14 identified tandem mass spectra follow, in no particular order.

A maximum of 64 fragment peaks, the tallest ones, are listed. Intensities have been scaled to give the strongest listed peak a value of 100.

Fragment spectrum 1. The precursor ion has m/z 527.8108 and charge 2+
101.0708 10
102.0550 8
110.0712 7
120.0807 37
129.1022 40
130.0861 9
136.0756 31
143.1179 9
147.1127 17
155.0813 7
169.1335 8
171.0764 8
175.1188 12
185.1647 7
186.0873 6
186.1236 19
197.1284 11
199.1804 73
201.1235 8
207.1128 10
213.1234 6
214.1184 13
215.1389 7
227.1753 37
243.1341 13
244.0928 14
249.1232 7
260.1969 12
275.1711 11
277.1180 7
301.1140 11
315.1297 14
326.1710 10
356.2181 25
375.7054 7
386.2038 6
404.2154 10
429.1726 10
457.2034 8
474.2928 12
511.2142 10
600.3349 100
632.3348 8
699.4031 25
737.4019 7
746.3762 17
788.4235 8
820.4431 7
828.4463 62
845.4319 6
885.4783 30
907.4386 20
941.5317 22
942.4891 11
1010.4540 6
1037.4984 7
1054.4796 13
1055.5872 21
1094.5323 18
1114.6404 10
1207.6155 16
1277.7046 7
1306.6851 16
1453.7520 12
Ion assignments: y1 147.1127, y2 275.1711, y3 404.2154, y5 600.3349, y6 699.4031, y7 828.4463, y8 941.5317, b2 227.1753, b3 356.2181, y1-H2O 129.1022, y1-NH3 130.0861, y3-H2O 386.2038, a2 199.1804, EVP internal 326.1710, imm(Q) 101.0708, imm(E) 102.0550
Sequence: ILEVPVEQK [firm, 99%]
PTMs: none | Monoisotopic mass: 1053.6070 Da | Mass error: +0.0 ppm | Share of listed intensity explained: 45% | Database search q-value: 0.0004

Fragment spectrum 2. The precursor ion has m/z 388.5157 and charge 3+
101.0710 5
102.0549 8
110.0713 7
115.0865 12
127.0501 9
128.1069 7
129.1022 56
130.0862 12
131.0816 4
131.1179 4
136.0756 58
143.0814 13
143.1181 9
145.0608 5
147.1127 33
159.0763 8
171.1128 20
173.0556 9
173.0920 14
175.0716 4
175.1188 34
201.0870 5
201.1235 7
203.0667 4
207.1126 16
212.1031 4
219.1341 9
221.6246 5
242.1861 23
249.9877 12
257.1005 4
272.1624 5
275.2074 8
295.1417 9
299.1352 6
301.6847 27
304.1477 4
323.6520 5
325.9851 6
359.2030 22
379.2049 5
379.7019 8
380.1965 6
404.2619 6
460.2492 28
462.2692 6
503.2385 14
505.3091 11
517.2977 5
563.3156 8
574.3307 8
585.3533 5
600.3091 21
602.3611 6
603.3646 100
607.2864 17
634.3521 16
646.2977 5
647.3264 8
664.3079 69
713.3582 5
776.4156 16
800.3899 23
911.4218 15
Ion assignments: y1 147.1127, y7 713.3582, y8 800.3899, y1-H2O 129.1022, y1-NH3 130.0862, y9-H2O 911.4218, a2 207.1126, imm(E) 102.0549, imm(H) 110.0713, imm(Y) 136.0756
Sequence: YAESGADHSVK [good, 90%]
PTMs: none | Monoisotopic mass: 1162.5255 Da | Mass error: -0.2 ppm | Share of listed intensity explained: 25% | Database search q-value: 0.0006

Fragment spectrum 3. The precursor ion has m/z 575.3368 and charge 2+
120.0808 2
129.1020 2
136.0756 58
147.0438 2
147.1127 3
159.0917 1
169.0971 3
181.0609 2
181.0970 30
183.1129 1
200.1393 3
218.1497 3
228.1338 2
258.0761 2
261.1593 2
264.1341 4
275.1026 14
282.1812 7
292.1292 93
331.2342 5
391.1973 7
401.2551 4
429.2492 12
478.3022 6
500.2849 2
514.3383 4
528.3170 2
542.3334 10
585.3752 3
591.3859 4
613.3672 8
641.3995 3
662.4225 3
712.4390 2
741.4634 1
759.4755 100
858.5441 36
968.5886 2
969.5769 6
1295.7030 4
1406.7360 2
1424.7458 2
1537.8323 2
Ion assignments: y1 147.1127, y2 218.1497, y3 331.2342, y4 478.3022, y5 591.3859, y6 662.4225, y7 759.4755, y8 858.5441, b2 292.1292, b3 391.1973, y1-H2O 129.1020, y2-H2O 200.1393, y9-NH3 969.5769, b2-NH3 275.1026, a2 264.1341, PA internal 169.0971, QV internal 228.1338, LF internal 261.1593, PAL internal 282.1812, PALF internal 429.2492, PALFL internal 542.3334, PALFLA internal 613.3672, imm(F) 120.0808, imm(Y) 136.0756
Sequence: YQVPALFLAK [firm, 99%]
PTMs: none | Monoisotopic mass: 1148.6594 Da | Mass error: -0.3 ppm | Share of listed intensity explained: 85% | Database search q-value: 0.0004

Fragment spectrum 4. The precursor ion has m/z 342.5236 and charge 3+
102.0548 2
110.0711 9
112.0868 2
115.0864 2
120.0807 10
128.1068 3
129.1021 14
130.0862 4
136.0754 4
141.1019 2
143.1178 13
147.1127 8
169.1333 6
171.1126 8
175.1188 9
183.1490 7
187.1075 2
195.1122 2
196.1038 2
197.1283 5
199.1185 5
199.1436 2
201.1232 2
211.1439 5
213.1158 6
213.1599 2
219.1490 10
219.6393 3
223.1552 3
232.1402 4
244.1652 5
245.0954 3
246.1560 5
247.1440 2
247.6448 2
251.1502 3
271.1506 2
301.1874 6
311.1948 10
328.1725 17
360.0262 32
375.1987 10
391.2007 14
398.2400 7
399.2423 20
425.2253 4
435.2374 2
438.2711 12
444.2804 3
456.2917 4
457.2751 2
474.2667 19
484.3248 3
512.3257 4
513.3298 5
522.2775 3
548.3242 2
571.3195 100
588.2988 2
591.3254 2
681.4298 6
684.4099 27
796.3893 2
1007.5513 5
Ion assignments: y1 147.1127, y3 391.2007, y3 2+ 196.1038, b2 271.1506, b3 328.1725, b4 425.2253, b4 2+ 213.1158, b5 522.2775, y1-H2O 129.1021, y1-NH3 130.0862, imm(R-NH3) 112.0868
Sequence: NRGPPLPM[Oxidation]K [good, 90%]
PTMs: oxidation on M8 | Monoisotopic mass: 1024.5488 Da | Mass error: +0.2 ppm | Share of listed intensity explained: 15% | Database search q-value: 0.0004 | Protein: Protein FLX-like 1 (LOC107775813, A0A1S3YGA8)

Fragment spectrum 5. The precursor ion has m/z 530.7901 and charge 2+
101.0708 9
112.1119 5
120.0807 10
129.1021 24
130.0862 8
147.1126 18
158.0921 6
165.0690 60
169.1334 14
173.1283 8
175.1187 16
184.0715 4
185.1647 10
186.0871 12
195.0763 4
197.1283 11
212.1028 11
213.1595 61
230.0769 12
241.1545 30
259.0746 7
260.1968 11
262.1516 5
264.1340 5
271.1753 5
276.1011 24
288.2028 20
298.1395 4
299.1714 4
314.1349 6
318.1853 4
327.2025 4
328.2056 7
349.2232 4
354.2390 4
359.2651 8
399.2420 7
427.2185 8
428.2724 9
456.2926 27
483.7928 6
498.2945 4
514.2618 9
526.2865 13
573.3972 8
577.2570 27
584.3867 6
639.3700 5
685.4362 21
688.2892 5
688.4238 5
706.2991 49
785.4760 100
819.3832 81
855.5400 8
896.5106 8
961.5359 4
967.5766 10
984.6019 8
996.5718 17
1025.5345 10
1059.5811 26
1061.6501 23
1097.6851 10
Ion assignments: y1 147.1126, y2 260.1968, y3 359.2651, y5 573.3972, y6 688.4238, y7 785.4760, b2 276.1011, y1-H2O 129.1021, y1-NH3 130.0862, y8-NH3 896.5106, b2-CH4SO 212.1028, b2-NH3 259.0746, PDT internal 314.1349, PDTI internal 427.2185, PDTIV internal 526.2865, PDTIVL internal 639.3700, imm(Q) 101.0708
Sequence: M[Oxidation]QPDTIVLK [firm, 99%]
PTMs: oxidation on M1 | Monoisotopic mass: 1059.5634 Da | Mass error: +2.1 ppm | Share of listed intensity explained: 28% | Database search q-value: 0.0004

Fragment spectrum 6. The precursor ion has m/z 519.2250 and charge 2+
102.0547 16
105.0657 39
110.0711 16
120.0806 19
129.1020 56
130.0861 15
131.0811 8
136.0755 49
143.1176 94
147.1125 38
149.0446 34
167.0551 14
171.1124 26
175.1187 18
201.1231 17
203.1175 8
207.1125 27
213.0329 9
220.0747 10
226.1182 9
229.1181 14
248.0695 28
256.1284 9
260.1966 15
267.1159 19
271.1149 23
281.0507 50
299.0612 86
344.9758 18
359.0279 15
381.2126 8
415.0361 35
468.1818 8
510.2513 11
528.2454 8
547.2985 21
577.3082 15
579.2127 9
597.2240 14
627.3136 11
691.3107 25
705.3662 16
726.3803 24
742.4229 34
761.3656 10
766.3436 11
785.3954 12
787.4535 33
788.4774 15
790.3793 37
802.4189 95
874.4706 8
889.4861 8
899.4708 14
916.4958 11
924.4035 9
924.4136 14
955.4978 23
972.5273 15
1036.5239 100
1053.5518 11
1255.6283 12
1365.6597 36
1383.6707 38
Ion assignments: y1 147.1125, y3 381.2126, y4 528.2454, y5 691.3107, y6 790.3793, b2 248.0695, y1-H2O 129.1020, y1-NH3 130.0861, y5-CH4SO 627.3136, y6-CH4SO 726.3803, a2 220.0747, imm(F) 120.0806, imm(Y) 136.0755
Sequence: SC[Carbamidomethyl]VYM[Oxidation]SFK [firm, 99%]
PTMs: carbamidomethylation on C2 and oxidation on M5 | Monoisotopic mass: 1036.4358 Da | Mass error: -0.3 ppm | Share of listed intensity explained: 21% | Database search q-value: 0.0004

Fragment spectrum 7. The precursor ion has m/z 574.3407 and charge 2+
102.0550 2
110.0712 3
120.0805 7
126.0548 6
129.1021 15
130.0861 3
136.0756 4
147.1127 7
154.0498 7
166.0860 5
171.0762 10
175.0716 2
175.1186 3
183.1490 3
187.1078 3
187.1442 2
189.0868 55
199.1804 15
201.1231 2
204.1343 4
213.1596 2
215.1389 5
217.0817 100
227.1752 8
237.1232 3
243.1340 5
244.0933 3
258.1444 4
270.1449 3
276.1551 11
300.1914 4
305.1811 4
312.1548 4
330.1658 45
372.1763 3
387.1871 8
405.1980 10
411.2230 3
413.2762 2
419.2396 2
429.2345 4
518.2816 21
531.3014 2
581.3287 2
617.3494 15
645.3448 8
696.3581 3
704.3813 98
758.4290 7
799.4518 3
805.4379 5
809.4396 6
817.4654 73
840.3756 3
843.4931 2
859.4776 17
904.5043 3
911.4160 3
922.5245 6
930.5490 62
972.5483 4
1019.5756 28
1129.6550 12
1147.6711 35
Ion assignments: y1 147.1127, y2 204.1343, y3 305.1811, y5 581.3287, y6 696.3581, y7 809.4396, y8 922.5245, y9 1019.5756, b7 843.4931, y1-H2O 129.1021, y1-NH3 130.0861, y2-NH3 187.1078, y8-H2O 904.5043, p 1147.6711, imm(Y) 136.0756
Sequence: KPLLDYLTGK [good, 90%]
PTMs: none | Monoisotopic mass: 1146.6649 Da | Mass error: +1.7 ppm | Share of listed intensity explained: 16% | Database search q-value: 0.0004

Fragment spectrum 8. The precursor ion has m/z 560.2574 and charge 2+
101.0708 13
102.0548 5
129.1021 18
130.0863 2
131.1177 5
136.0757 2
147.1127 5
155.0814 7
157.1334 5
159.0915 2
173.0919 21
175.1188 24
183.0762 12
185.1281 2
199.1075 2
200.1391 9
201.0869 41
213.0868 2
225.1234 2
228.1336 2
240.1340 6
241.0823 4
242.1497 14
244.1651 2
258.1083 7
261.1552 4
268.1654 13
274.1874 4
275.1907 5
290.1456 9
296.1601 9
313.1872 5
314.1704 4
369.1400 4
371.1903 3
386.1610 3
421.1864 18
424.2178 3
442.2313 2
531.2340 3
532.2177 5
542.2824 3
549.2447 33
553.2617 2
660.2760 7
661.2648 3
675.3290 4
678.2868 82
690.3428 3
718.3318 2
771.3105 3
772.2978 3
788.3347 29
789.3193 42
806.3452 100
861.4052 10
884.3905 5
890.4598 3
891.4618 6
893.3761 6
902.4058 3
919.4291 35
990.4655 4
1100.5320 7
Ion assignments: y1 175.1188, y2 290.1456, y3 421.1864, y4 549.2447, y5 678.2868, y6 806.3452, y7 919.4291, y8 990.4655, b2 201.0869, b3 314.1704, b4 442.2313, y4-H2O 531.2340, y4-NH3 532.2177, y5-H2O 660.2760, y5-NH3 661.2648, y6-H2O 788.3347, y6-NH3 789.3193, y7-NH3 902.4058, b2-H2O 183.0762, b3-H2O 296.1601, b4-H2O 424.2178, b5-H2O 553.2617, a1 102.0548, a2 173.0919, AI-CO internal 157.1334, AI internal 185.1281, IQ internal 242.1497, QE internal 258.1083, AIQ internal 313.1872, IQE internal 371.1903, imm(Q) 101.0708
Sequence: EAIQEQMDR [firm, 99%]
PTMs: none | Monoisotopic mass: 1118.5026 Da | Mass error: -2.1 ppm | Share of listed intensity explained: 77% | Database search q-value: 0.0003

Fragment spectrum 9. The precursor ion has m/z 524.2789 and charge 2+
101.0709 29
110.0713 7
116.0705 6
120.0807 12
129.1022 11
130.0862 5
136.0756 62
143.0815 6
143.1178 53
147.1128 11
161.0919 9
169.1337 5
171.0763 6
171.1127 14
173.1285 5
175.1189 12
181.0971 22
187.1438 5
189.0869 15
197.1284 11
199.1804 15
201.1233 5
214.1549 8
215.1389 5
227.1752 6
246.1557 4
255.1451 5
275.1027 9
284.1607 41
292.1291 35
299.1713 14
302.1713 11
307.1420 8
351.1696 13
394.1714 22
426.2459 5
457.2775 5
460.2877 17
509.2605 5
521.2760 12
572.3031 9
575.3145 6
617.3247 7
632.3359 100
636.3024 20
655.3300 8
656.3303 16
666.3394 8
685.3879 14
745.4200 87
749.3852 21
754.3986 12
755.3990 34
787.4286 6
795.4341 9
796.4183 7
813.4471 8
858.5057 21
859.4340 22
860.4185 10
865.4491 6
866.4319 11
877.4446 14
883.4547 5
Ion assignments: y1 147.1128, y3 351.1696, y5 521.2760, y6 636.3024, y7 749.3852, y8 877.4446, b2 171.1127, b3 299.1713, y1-H2O 129.1022, y1-NH3 130.0862, y5-CH4SO 457.2775, y6-CH4SO 572.3031, y7-CH4SO 685.3879, y8-CH4SO 813.4471, y8-H2O 859.4340, y8-NH3 860.4185, a2 143.1178, imm(Q) 101.0709
Sequence: GIQIDGLGM[Oxidation]K [firm, 99%]
PTMs: oxidation on M9 | Monoisotopic mass: 1046.5430 Da | Mass error: +0.2 ppm | Share of listed intensity explained: 28% | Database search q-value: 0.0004

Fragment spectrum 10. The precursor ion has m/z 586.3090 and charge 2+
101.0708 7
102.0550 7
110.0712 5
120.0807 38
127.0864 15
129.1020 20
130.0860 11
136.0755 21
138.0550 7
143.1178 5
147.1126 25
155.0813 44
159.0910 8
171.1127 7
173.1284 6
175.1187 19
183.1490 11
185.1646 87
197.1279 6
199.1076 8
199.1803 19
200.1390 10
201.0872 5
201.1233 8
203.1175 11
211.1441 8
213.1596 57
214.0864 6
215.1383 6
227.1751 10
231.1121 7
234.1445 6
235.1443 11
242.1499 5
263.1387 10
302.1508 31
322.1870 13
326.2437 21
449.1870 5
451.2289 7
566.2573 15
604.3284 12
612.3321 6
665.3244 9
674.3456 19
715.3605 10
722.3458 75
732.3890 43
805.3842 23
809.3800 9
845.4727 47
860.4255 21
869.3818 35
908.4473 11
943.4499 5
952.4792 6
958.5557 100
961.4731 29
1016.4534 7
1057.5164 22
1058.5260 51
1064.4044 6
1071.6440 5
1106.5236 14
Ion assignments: y1 147.1126, y7 674.3456, y8 860.4255, y9 961.4731, y10 1058.5260, b2 211.1441, y1-H2O 129.1020, y1-NH3 130.0860, a2 183.1490, imm(Q) 101.0708, imm(W) 159.0910
Sequence: LPTWGQGLGDK [firm, 99%]
PTMs: none | Monoisotopic mass: 1170.6033 Da | Mass error: +0.1 ppm | Share of listed intensity explained: 18% | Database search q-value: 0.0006

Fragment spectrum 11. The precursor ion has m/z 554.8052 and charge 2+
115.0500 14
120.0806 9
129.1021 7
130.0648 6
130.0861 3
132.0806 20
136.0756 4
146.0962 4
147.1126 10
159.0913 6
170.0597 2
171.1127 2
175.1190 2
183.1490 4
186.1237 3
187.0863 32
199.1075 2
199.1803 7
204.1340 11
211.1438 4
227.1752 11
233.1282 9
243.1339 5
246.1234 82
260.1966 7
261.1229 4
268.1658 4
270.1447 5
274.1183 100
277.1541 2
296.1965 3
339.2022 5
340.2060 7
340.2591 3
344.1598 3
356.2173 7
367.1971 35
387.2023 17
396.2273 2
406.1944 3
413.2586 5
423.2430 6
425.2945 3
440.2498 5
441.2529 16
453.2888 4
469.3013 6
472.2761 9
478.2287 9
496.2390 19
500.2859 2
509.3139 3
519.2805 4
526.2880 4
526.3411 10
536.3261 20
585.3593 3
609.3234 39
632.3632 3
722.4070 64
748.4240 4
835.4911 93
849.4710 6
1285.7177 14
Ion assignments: y1 147.1126, y2 204.1340, y3 367.1971, y4 496.2390, y5 609.3234, y6 722.4070, y7 835.4911, b2 274.1183, b3 387.2023, b4 500.2859, y1-H2O 129.1021, y1-NH3 130.0861, y2-H2O 186.1237, y4-H2O 478.2287, a2 246.1234, LL-CO internal 199.1803, LL internal 227.1752, LE internal 243.1339, LLL internal 340.2591, LLE internal 356.2173, LEY internal 406.1944, LLLE internal 469.3013, LLEY internal 519.2805, WLLL internal 526.3411, imm(Y) 136.0756, imm(W) 159.0913
Sequence: SWLLLEYGK [firm, 99%]
PTMs: none | Monoisotopic mass: 1107.5964 Da | Mass error: -0.5 ppm | Share of listed intensity explained: 69% | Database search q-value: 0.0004

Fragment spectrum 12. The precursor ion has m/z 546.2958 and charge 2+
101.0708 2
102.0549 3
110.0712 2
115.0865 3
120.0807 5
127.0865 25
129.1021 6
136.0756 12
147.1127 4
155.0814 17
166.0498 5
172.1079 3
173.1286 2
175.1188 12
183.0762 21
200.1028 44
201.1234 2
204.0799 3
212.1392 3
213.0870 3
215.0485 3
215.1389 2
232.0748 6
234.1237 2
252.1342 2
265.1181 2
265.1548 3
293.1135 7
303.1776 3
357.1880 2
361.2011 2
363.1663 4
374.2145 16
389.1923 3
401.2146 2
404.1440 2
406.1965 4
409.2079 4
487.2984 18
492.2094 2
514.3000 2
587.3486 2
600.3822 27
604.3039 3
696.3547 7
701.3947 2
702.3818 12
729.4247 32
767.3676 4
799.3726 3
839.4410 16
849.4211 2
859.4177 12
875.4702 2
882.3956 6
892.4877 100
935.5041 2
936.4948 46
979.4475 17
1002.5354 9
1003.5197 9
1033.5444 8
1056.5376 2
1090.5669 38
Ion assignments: y1 175.1188, y2 303.1776, y3 374.2145, y4 487.2984, y5 600.3822, y6 729.4247, y7 892.4877, b2 200.1028, b3 363.1663, b4 492.2094, y3-NH3 357.1880, y8-H2O 1002.5354, y8-NH3 1003.5197, b2-NH3 183.0762, a2 172.1079, YE-CO internal 265.1181, YE internal 293.1135, YEL internal 406.1965, imm(Q) 101.0708, imm(E) 102.0549, imm(Y) 136.0756
Sequence: AQYELIAQR [firm, 99%]
PTMs: none | Monoisotopic mass: 1090.5771 Da | Mass error: -0.1 ppm | Share of listed intensity explained: 53% | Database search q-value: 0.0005

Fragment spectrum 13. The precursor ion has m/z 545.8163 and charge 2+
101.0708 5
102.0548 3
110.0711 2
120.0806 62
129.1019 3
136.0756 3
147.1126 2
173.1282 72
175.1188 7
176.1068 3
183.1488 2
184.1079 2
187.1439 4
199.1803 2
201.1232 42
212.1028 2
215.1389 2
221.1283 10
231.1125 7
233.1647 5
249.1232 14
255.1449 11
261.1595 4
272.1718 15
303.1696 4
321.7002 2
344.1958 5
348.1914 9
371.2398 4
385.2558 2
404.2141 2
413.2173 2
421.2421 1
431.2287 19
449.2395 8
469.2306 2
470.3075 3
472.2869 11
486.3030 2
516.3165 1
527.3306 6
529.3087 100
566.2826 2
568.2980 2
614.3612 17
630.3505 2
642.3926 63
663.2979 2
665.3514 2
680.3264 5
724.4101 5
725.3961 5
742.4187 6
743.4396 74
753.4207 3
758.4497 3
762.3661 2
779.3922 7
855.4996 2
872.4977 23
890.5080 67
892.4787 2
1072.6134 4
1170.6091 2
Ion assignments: y1 175.1188, y2 272.1718, y3 385.2558, y4 472.2869, y5 529.3087, y6 642.3926, y6 2+ 321.7002, y7 743.4396, y8 890.5080, b2 201.1232, b3 348.1914, b4 449.2395, y2-NH3 255.1449, y8-H2O 872.4977, b4-H2O 431.2287, a2 173.1282, a4 421.2421, TI-CO internal 187.1439, TI internal 215.1389, FT-CO internal 221.1283, FT-H2O internal 231.1125, LF-CO internal 233.1647, FT internal 249.1232, LF internal 261.1595, imm(F) 120.0806
Sequence: SLFTIGSLPR [firm, 99%]
PTMs: none | Monoisotopic mass: 1089.6182 Da | Mass error: -0.2 ppm | Share of listed intensity explained: 83% | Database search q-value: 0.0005

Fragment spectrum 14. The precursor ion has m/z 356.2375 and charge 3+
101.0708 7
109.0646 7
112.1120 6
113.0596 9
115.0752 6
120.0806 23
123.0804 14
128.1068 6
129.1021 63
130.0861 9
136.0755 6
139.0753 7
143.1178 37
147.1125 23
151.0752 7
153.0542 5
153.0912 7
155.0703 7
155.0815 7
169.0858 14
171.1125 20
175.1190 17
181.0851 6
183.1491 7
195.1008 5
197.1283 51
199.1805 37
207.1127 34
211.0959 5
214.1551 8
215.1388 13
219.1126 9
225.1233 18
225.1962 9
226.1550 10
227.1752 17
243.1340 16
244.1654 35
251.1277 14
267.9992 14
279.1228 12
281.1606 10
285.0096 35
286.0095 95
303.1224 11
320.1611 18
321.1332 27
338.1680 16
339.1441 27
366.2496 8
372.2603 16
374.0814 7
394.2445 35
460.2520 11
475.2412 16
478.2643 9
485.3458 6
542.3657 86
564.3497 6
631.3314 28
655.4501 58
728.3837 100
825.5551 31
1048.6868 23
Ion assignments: y1 147.1125, y2 244.1654, y3 372.2603, y4 485.3458, y5 542.3657, y6 655.4501, y8 825.5551, y1-H2O 129.1021, y1-NH3 130.0861, y2-H2O 226.1550, b2-NH3 225.1233, b3-H2O 281.1606, b4-H2O 394.2445, b6-H2O 564.3497, a1 101.0708, a2 214.1551
Sequence: QLGLLGIKPK [firm, 99%]
PTMs: none | Monoisotopic mass: 1065.6910 Da | Mass error: -0.3 ppm | Share of listed intensity explained: 32% | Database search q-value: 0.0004

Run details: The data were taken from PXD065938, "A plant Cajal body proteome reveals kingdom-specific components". Sample species: Nicotiana benthamiana. The protease here was trypsin. Charge deconvolution was applied to those fragments whose charge was readable.